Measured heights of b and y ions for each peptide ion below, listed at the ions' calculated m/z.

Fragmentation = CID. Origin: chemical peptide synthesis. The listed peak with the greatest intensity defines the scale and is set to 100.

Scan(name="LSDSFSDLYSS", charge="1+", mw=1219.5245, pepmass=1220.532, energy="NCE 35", mz_array=[356.15, 403.18, 550.25, 584.26, 637.28, 671.29, 752.31, 818.36, 865.39, 905.39, 1020.42, 1028.46, 1115.49], intensity_array=[1, 2, 11, 4, 5, 7, 42, 6, 50, 5, 3, 100, 39], ion=["y3", "b4", "b5", "y5", "b6", "y6", "b7", "y7", "b8", "y8", "y9", "b9", "b10"])

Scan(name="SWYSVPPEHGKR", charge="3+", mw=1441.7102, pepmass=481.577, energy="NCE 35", mz_array=[175.12, 249.15, 274.12, 303.21, 360.24, 362.20, 410.72, 437.18, 460.26, 497.29, 503.78, 524.21, 542.25, 570.76, 585.31, 623.28, 626.34, 634.81, 678.35, 720.34, 723.39, 817.39, 820.44, 946.43], intensity_array=[1, 1, 19, 1, 1, 1, 24, 4, 6, 1, 12, 1, 1, 1, 100, 2, 1, 1, 1, 1, 1, 1, 1, 1], ion=["y1", "y4++", "b2", "y2", "y3", "y6++", "y7++", "b3", "y8++", "y4", "y9++", "b4", "b9++", "b10++", "y10++", "b5", "y5", "b11++", "y11++", "b6", "y6", "b7", "y7", "b8"])

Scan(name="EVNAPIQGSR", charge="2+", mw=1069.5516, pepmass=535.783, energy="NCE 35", mz_array=[175.12, 229.12, 262.15, 319.17, 329.19, 343.16, 364.71, 414.20, 421.73, 447.23, 471.26, 560.32, 624.34, 657.37, 728.40, 752.39, 809.42, 842.45, 896.45, 941.52], intensity_array=[6, 2, 2, 14, 6, 5, 2, 14, 12, 12, 3, 2, 2, 100, 9, 2, 3, 11, 3, 1], ion=["y1", "b2", "y2", "y3", "y6++", "b3", "y7++", "b4", "y8++", "y4", "y9++", "y5", "b6", "y6", "y7", "b7", "b8", "y8", "b9", "y9"])

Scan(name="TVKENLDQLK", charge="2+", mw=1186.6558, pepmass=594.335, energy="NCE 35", mz_array=[201.12, 260.20, 286.66, 308.69, 329.22, 343.20, 388.26, 400.71, 430.23, 458.26, 464.74, 494.28, 503.28, 521.28, 543.81, 572.30, 616.37, 685.39, 730.41, 800.41, 859.45, 928.47, 987.55, 1041.56, 1086.62], intensity_array=[2, 2, 1, 1, 1, 1, 8, 1, 1, 7, 1, 100, 6, 1, 6, 12, 4, 3, 14, 12, 31, 3, 22, 5, 1], ion=["b2", "y2", "b5++", "y5++", "b3", "b6++", "y3", "b7++", "y7++", "b4", "b8++", "y8++", "y4", "b9++", "y9++", "b5", "y5", "b6", "y6", "b7", "y7", "b8", "y8", "b9", "y9"])

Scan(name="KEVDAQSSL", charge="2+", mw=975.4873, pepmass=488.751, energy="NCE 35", mz_array=[219.13, 258.14, 272.14, 306.17, 336.17, 357.21, 423.20, 434.22, 472.24, 505.26, 543.28, 620.29, 671.34, 719.36, 758.37, 845.40, 848.40], intensity_array=[37, 8, 1, 51, 6, 77, 73, 66, 30, 12, 82, 57, 100, 17, 50, 84, 3], ion=["y2", "b2", "b5++", "y3", "b6++", "b3", "b8++", "y4", "b4", "y5", "b5", "y6", "b6", "y7", "b7", "b8", "y8"])